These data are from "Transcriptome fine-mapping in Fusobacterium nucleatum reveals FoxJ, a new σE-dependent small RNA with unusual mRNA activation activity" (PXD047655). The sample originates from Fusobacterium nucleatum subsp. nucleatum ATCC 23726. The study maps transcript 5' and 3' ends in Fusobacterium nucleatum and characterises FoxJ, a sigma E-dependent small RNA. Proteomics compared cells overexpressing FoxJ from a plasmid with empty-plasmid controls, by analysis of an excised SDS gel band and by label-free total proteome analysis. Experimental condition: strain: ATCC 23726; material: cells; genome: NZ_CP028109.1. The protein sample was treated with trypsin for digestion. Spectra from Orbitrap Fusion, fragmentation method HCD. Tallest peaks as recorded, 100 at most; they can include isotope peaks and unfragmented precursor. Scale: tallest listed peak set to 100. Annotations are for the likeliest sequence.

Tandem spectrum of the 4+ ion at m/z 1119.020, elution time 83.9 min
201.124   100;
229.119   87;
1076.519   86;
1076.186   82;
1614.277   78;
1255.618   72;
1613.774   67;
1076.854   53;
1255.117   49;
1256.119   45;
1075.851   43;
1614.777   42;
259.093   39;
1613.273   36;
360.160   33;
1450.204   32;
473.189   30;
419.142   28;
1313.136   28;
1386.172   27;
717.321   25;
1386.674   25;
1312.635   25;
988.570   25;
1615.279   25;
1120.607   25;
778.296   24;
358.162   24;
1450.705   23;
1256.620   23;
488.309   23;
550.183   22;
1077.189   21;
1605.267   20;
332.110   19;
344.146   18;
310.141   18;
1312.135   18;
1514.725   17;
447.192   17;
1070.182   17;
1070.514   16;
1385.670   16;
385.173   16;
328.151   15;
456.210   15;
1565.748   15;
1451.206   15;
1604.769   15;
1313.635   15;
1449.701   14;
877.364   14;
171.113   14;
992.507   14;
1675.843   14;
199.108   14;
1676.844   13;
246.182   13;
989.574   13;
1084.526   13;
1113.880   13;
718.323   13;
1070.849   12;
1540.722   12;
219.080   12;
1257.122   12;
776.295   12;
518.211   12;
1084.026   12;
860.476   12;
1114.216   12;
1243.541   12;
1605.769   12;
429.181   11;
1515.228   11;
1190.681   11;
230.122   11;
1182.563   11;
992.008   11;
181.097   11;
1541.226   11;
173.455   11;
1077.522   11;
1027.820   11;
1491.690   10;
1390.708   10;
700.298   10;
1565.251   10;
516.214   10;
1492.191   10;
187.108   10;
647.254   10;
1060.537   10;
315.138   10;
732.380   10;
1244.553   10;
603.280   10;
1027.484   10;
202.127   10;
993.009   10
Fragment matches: {"246.182": "y2", "488.309": "y4", "732.380": "y6", "860.476": "y7", "988.570": "y8", "1390.708": "y12", "1675.843": "y15", "992.008": "y18^2+", "1060.537": "y19^2+", "1255.117": "y22^2+", "1312.135": "y23^2+", "1385.670": "y24^2+", "1449.701": "y26^2+", "1613.273": "y29^2+", "1075.851": "y29^3+", "229.119": "b2", "360.160": "b3", "447.192": "b4", "778.296": "b7", "877.364": "b8", "1604.769": "y29-17^2+", "429.181": "b4-18", "516.214": "b5-18", "201.124": "a2", "1491.690": "precursor^3+", "171.113": "internal AV", "181.097": "internal PT-18", "199.108": "internal PT", "219.080": "internal MS", "259.093": "internal EE", "310.141": "internal PTE-18", "328.151": "internal PTE", "332.110": "internal SED", "344.146": "internal EDV", "358.162": "internal VEE", "385.173": "internal PTEG", "419.142": "internal SSED", "456.210": "internal PTEGA", "473.189": "internal EDVE", "603.280": "internal PTEGAF", "202.127": "a2 13C", "230.122": "b2 13C", "989.574": "y8 13C", "992.507": "y18^2+ 13C", "993.009": "y18^2+ 13C2", "1076.186": "y29^3+ 13C", "1076.519": "y29^3+ 13C2", "1076.854": "y29^3+ 13C3", "1255.618": "y22^2+ 13C", "1256.119": "y22^2+ 13C2", "1256.620": "y22^2+ 13C3", "1312.635": "y23^2+ 13C", "1313.136": "y23^2+ 13C2", "1313.635": "y23^2+ 13C3", "1386.172": "y24^2+ 13C", "1386.674": "y24^2+ 13C2", "1450.204": "y26^2+ 13C", "1450.705": "y26^2+ 13C2", "1451.206": "y26^2+ 13C3", "1605.267": "y29-17^2+ 13C", "1605.769": "y29-17^2+ 13C2", "1613.774": "y29^2+ 13C", "1614.277": "y29^2+ 13C2", "1614.777": "y29^2+ 13C3", "1676.844": "y15 13C"}
Possible sequences: {"DIMSSEDVEEIPTEGAFNPEYHHAVGVEASEDKKEDEIVK": 0.99}
Explained intensity: 79% | Backbone bonds with an ion: 19 of 39 | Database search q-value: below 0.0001 | Protein match: Protein GrpE (grpE, D5RES1) | Neutral mass: 4472.051 Da | Residues whose order the peaks leave open: D1-I2, S5-D7, E9-I11, P12-E14, G15-A16, P19-Y21, H23-V25, G26-E28, A29-D32, E35-D36, E37-I38, V39-K40